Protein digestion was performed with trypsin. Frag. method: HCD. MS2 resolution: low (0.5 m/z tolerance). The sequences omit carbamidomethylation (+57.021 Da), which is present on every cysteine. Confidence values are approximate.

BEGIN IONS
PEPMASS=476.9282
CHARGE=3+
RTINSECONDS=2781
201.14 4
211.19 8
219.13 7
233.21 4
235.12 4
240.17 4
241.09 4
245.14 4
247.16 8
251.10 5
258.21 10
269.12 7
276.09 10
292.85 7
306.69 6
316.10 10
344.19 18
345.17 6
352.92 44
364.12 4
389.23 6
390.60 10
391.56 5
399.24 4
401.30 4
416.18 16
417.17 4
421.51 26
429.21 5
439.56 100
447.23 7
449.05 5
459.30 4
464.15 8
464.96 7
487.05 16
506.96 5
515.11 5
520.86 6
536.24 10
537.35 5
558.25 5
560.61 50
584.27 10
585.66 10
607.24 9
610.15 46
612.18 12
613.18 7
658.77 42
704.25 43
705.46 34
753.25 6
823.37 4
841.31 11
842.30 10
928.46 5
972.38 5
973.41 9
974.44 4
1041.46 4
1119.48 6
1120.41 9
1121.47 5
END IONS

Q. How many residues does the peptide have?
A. It contains 12 residues.

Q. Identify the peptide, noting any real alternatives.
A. LPVFMHPAFIEK (99%)

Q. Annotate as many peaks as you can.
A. [(211.19, "b2"), (276.09, "y2"), (344.19, "y6-NH3++ or y6-H2O++"), (352.92, "y6++"), (389.23, "y3"), (421.51, "y7++"), (429.21, "a4"), (439.56, "y11+++"), (447.23, "b8++"), (487.05, "y8++"), (520.86, "b9++"), (536.24, "y4"), (560.61, "y9++"), (607.24, "y5"), (610.15, "y10++"), (658.77, "y11++"), (704.25, "y6"), (823.37, "y7-H2O"), (841.31, "y7"), (972.38, "y8"), (1119.48, "y9")]

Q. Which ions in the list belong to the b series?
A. b2, b8 and b9.